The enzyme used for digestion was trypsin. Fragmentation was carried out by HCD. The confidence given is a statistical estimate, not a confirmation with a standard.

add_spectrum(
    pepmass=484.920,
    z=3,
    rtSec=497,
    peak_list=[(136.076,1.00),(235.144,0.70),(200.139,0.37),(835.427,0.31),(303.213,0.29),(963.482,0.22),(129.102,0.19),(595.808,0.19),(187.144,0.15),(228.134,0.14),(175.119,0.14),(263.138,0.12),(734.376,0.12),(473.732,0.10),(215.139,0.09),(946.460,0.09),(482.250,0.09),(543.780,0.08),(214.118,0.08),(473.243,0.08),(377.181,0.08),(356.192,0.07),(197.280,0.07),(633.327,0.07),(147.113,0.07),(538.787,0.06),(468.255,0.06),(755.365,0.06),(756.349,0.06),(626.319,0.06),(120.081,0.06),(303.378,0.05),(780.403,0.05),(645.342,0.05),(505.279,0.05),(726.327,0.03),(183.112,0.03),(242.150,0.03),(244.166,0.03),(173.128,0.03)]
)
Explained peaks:
- imm Y, 136.076
- y1, 175.119
- NI-CO internal, 200.139
- VN internal, 214.118
- NI internal, 228.134
- a2, 235.144
- IQ internal, 242.150
- b2, 263.138
- y2, 303.213
- NIQ internal, 356.192
- b3, 377.181
- b4-NH3, 473.243
- y8-NH3^2, 473.732
- y8^2, 482.250
- y9^2, 538.787
- y10^2, 595.808
- y5, 633.327
- y11^2, 645.342
- y6, 734.376
- y7, 835.427
- y8-NH3, 946.460
- y8, 963.482
Matches:
* YVNIQTTQSDKR	99%
Chemical formula: C61H101N19O22; Matched intensity: 78%; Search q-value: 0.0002; Order not fixed by the main ion series: Q8-D10